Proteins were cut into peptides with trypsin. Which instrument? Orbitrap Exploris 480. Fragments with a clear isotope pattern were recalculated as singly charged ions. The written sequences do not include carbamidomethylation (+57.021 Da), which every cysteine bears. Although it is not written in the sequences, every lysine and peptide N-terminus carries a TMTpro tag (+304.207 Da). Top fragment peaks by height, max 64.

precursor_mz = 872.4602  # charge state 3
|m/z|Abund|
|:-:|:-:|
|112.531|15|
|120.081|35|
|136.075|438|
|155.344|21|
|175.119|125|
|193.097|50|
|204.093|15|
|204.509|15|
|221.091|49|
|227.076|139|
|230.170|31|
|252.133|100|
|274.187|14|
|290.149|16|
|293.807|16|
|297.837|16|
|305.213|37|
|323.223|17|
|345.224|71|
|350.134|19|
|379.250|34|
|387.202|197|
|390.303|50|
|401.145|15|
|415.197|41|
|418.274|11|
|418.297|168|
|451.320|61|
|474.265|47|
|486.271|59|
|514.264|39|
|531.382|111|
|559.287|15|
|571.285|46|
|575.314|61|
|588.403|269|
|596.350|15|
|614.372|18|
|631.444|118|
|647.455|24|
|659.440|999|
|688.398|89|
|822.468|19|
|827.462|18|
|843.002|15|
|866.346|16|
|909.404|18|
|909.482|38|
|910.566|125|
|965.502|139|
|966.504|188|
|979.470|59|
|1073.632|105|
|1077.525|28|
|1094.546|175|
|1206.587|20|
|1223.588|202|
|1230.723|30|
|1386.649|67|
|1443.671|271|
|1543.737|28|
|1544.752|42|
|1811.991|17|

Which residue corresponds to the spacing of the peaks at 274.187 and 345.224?
The gap amounts to 71.037; the matching residue is alanine (A) at residue mass 71.037.

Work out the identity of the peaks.
175.119 = y1; 274.187 = y2; 345.224 = y3; 474.265 = y4; 575.314 = y5; 688.398 = y6; 965.502 = y9; 1094.546 = y10; 1223.588 = y11; 1386.649 = y12; 1443.671 = y13; 418.297 = b1; 531.382 = b2; 588.403 = b3; 659.440 = b4; 910.566 = b7; 1073.632 = b8; 1077.525 = y10-NH3; 390.303 = a1; 631.444 = a4; 193.097 = internal GY-CO; 221.091 = internal GY; 252.133 = internal PPG; 350.134 = internal GYE; 415.197 = internal PPGY; 514.264 = internal PPGYV; 571.285 = internal PPGYVG; 136.075 = imm. Y; 305.213 = whole tag

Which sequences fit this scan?
LIGAPPGYVGYEEGGYLTEAVR, 0.99

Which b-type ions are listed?
b1, b2, b3, b4, b7 and b8.